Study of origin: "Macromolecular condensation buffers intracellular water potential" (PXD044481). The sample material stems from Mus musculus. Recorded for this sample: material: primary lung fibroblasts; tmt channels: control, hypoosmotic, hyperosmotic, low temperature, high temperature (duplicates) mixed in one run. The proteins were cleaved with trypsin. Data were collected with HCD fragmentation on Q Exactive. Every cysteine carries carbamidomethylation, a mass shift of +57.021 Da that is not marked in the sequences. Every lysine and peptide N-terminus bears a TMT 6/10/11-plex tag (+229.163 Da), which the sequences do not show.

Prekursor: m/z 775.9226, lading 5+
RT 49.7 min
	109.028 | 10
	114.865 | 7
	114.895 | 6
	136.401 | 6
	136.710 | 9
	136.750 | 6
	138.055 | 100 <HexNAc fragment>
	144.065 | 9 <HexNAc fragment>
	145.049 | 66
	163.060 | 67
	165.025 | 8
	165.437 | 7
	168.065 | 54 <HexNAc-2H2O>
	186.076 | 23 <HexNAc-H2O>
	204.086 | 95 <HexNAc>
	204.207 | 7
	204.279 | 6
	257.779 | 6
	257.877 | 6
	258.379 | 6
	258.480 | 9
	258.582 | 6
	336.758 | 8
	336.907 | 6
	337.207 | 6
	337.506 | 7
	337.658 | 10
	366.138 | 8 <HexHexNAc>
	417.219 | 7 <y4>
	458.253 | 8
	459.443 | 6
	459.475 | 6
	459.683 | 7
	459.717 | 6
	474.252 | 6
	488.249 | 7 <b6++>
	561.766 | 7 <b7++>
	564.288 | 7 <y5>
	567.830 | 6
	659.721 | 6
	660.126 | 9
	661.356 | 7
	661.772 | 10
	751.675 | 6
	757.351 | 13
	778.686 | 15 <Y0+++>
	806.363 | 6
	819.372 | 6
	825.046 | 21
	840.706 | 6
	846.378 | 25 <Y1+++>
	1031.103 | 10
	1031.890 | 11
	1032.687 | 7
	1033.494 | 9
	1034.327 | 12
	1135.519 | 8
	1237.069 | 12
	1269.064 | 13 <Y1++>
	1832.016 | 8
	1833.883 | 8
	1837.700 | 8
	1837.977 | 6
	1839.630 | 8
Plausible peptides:
- RHEEGHM[Oxidation]LN[Glycan:HexNAc2Hex7]CTCFGQGR as its M+1 isotope | 0.90
Intensity explained: 42%
Bond coverage: 4 of 16
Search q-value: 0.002